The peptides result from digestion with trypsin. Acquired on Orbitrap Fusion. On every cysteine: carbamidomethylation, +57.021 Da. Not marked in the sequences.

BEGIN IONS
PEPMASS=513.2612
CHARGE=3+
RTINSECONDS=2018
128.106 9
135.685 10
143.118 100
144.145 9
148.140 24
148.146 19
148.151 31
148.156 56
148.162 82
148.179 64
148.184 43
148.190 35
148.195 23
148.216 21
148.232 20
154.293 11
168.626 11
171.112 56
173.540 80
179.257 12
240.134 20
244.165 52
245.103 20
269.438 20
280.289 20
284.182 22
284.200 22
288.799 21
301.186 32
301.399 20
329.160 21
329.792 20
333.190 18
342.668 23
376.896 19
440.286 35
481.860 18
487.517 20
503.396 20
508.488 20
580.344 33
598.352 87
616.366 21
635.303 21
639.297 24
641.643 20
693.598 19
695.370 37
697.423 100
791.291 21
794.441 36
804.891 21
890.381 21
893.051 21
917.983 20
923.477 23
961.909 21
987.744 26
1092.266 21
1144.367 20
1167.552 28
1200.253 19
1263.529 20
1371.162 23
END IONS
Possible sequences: {"VAVTDEEVDFGKTK": 0.90}
Modifications: none; Precursor error: -3.5 ppm; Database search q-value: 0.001; Order not shown by the fragments: V1-A2, V3-T4, D5-E6, F10-K14
Ions assigned: 580.34 = y5+, 695.37 = y6+, 794.44 = y7+, 923.48 = y8+, 1167.55 = y10+, 171.11 = b2+, 143.12 = a2+